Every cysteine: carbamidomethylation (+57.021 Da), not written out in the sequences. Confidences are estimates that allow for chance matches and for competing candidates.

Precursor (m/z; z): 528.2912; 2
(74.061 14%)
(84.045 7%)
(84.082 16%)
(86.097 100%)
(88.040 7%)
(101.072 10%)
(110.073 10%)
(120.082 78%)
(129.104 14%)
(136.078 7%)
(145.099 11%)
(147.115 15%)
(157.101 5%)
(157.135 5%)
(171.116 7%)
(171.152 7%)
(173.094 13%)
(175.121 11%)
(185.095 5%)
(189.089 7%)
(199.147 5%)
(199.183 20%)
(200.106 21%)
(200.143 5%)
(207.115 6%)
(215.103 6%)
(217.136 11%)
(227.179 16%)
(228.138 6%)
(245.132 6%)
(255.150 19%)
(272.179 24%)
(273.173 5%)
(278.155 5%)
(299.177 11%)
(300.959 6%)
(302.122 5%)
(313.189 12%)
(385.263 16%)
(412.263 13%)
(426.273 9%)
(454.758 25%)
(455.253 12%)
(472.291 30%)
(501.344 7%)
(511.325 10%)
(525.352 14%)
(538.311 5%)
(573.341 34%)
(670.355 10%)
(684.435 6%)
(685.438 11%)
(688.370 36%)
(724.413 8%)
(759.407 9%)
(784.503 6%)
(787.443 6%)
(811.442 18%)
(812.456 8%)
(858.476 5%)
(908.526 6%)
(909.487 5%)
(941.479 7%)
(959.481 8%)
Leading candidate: FPSSVLFMK
Posterior probability: 85%
Modified residues: none | Error: +14.9 ppm | Cleavage: one end was not made by the enzyme | Order not shown by the fragments: S4-V5, L6-F7
Interpreted peaks: y1 147.12 | y2 278.16 | y4 538.31 | y6 724.41 | y7 811.44 | y8²⁺ 454.76 | b2 245.13 | y1-H2O 129.10 | a2 217.14 | Imm-K-NH3 84.08 | Imm-L/I 86.10 | Imm-F 120.08

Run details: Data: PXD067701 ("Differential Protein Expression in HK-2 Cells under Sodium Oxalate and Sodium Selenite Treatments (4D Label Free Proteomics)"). The sample under study is from Homo sapiens. Sample details: strain: HK-2; material: cells. For digestion, trypsin was used. Recorded with HCD fragmentation (instrument: Q Exactive).